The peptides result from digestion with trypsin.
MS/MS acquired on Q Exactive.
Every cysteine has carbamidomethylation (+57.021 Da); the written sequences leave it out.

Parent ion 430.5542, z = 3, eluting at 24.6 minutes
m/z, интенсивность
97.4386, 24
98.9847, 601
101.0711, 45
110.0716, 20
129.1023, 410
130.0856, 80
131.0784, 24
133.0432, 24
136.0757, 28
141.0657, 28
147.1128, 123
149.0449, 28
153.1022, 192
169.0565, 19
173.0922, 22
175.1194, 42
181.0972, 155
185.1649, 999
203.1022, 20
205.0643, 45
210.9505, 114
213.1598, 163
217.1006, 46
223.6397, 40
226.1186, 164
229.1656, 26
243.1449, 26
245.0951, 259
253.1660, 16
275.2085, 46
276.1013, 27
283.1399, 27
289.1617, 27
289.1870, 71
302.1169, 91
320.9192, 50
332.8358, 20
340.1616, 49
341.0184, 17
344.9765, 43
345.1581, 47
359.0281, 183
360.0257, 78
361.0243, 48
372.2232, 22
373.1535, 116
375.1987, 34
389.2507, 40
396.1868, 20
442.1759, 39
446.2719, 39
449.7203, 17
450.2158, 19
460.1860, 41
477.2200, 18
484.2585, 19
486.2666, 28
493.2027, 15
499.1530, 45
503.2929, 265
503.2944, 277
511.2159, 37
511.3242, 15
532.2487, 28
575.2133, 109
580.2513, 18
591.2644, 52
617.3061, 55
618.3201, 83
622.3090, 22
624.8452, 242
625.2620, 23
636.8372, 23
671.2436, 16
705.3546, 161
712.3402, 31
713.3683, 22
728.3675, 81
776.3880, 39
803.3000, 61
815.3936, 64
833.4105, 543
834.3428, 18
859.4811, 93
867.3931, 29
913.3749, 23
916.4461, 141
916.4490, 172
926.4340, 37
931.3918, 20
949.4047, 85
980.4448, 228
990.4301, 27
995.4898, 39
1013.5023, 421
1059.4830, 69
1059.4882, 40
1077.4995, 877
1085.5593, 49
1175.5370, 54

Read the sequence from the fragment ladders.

The uncharged mass of the precursor at m/z 430.5542 (3+) is 1288.641 Da.

y series | from C-terminus | start H2O + H+ (19.018):
y1 147.1128: +128.0950 = K
y2 275.2085: +128.0957 = K
y3 389.2507: +114.0422 = N
y4 446.2719: +57.0212 = G
y5 503.2929: +57.0210 = G
y6 618.3201: +115.0272 = D
y7 705.3546: +87.0345 = S
y8 776.3880: +71.0334 = A
y9 833.4105: +57.0225 = G
y10 980.4448: +147.0343 = M(+15.99)
y11 1077.4995: +97.0547 = P
The last y ion falls 212.15 short of MH+, which corresponds to a gap consistent with L/I + V

Partial sequence: (212.15 Da)PM(+15.99)GASDGGNKK.

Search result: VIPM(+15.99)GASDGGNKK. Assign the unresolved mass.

Gap 212.15 -> VI (212.152)
Calculated mass 1288.645 Da; observed 1288.641 Da.

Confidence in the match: 0.99
Annotated peaks:
147.1128	y1
275.2085	y2
389.2507	y3
446.2719	y4
223.6397	y4^2
503.2929	y5
618.3201	y6
705.3546	y7
776.3880	y8
833.4105	y9
980.4448	y10
1077.4995	y11
213.1598	b2
129.1023	y1-18
130.0856	y1-17
372.2232	y3-17
486.2666	y5-17
815.3936	y9-18
916.4490	y10-64
1013.5023	y11-64
1059.4882	y11-18
185.1649	a2
276.1013	int(M(+15.99)GA)
302.1169	int(PM(+15.99)G)
373.1535	int(PM(+15.99)GA)
460.1860	int(PM(+15.99)GAS)
575.2133	int(PM(+15.99)GASD)